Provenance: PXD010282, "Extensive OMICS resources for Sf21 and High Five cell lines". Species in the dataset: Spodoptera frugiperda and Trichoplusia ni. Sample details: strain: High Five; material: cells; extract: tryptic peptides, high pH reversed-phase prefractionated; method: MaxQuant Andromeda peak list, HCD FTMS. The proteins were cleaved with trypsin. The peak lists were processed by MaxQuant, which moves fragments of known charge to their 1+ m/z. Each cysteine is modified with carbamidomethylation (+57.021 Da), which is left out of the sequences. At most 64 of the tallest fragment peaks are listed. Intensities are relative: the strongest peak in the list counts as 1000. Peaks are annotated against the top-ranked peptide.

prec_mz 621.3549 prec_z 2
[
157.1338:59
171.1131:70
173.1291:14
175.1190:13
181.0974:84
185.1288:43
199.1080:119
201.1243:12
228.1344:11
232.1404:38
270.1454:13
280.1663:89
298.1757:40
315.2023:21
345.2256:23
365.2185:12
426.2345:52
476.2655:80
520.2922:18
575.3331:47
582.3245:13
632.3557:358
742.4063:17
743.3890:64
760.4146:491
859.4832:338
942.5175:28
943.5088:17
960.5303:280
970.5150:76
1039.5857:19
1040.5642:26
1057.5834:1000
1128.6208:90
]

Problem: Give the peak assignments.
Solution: 1057.5834 = y10; 760.4146 = y7; 632.3557 = y6; 859.4832 = y8; 960.5303 = y9; 199.1080 = int. PT; 1128.6208 = y11; 280.1663 = int. PTV-18; 181.0974 = int. PT-18; 476.2655 = y4; 171.1131 = int. IG; 743.3890 = y7-17; 157.1338 = a2; 426.2345 = int. PTVQ; 575.3331 = y5; 185.1288 = b2; 298.1757 = int. PTV; 232.1404 = y2; 942.5175 = y9-18; 1040.5642 = y10-17; 345.2256 = y3; 520.2922 = y10-18^2; 943.5088 = y9-17; 173.1291 = int. TV-28; 270.1454 = int. APT; 582.3245 = int. PTVQGV; 175.1190 = y1; 201.1243 = int. TV; 365.2185 = b4-18; 228.1344 = int. VQ

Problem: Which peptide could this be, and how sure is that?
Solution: IAPTVQGVMIGR
Reliability: 0.99

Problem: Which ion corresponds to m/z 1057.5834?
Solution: mz=1057.5834; ion=y10; description=the last 10 residues (PTVQGVMIGR), charge 1+